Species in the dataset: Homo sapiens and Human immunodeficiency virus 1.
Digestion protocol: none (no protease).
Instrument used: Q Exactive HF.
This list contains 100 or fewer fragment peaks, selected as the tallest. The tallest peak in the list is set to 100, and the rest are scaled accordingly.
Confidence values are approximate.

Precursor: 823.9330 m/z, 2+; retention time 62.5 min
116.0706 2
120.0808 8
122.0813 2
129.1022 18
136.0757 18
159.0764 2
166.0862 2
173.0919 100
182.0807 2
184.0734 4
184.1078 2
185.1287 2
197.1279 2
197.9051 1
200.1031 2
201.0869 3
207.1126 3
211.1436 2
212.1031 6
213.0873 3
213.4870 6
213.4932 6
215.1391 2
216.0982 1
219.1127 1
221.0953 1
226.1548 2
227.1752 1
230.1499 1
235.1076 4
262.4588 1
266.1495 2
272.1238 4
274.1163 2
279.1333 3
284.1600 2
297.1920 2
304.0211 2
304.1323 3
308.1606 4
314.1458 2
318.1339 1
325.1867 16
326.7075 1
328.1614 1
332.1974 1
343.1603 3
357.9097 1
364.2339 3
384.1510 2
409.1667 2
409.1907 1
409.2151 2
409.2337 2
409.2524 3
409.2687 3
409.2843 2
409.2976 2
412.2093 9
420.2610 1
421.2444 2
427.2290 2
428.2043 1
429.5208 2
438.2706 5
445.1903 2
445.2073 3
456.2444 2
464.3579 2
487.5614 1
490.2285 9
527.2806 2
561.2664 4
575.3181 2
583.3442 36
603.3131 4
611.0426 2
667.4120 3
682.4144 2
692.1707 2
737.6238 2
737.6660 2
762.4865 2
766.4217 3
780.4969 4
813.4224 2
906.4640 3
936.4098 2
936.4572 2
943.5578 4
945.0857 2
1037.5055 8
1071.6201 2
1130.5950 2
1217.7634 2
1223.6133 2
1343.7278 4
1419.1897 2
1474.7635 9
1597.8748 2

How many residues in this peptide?
The peptide has 16 residues.

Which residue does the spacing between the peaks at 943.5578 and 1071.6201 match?
Gap 128.0623: glutamine (Q), residue mass 128.0586.

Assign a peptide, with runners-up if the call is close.
#1 NPIITKLYQSAGGMPG: high, 99%

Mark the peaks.
136.08 imm(Y); 159.08 int SA; 173.09 y2; 184.11 a2; 197.13 int IT-H2O; 211.14 int PI; 212.10 b2; 215.14 int IT; 216.10 int QS; 227.18 int II; 230.15 int TK; 297.19 a3; 304.13 y3; 308.16 b3-NH3; 325.19 b3; 420.26 b4-H2O; 421.24 b4-NH3; 438.27 b4; 667.41 b6; 762.49 b7-H2O; 780.50 b7; 943.56 b8; 1071.62 b9; 1343.73 b13; 1474.76 b14

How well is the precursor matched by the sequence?
theoretical_mz=823.9322; error=+1.0 ppm.

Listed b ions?
b2, b3, b4, b6, b7, b8, b9, b13 and b14.